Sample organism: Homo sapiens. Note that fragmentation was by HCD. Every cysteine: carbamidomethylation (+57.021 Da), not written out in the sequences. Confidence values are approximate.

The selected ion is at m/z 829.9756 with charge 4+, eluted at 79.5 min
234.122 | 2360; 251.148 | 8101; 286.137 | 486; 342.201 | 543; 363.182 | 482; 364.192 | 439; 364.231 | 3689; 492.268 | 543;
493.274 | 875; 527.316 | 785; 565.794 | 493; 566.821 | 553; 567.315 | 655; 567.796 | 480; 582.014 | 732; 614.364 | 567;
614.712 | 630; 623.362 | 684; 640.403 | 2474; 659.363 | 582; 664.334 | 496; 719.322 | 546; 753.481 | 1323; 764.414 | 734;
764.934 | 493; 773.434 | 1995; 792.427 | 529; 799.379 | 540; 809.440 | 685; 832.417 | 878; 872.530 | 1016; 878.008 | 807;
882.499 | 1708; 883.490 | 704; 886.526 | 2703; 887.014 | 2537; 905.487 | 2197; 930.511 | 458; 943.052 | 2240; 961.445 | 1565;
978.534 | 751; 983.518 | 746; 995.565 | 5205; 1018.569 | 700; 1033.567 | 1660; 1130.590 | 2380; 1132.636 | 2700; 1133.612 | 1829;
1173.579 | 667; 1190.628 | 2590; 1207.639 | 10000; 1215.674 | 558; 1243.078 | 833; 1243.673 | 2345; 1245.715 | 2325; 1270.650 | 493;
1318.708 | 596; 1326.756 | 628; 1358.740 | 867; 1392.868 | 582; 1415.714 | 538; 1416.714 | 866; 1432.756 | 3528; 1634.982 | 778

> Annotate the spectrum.
995.565 → y8
1207.639 → y10 +PD
1432.756 → y12 +PQ
251.148 → b2 +LH
364.231 → b3 +L
493.274 → b4 +E
664.334 → b6 +GN
792.427 → b7 +K
1033.567 → b9 +LQ
1132.636 → b10 +V
566.821 → b10^2+
1245.715 → b11 +L
623.362 → b11^2+
773.434 → b14^2+ +GKD
886.526 → b16^2+ +LL
943.052 → b17^2+ +L
286.137 → y3-NH3
978.534 → y8-NH3
1190.628 → y10-NH3
1415.714 → y12-NH3
764.414 → y13-H2O^2+
614.364 → b11-H2O^2+
764.934 → b14-NH3^2+
878.008 → b16-NH3^2+
342.201 → internal-DLL
1416.714 → y12-NH3 iso1

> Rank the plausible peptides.
LHLEGNKLQVLGKDLLLPQPDLRYLFLNG
ID confidence: almost certain

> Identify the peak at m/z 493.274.
You are looking at b4 at m/z 493.274, which corresponds to the first 4 residues (LHLE), charge 1+.

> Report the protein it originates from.
Leucine-rich alpha-2-glycoprotein (LRG1, P02750), residues 217 to 245.

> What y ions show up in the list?
y8, y10 and y12.

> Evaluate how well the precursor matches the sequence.
The theoretical value, m/z 829.9750, yields a relative error of +0.8 ppm.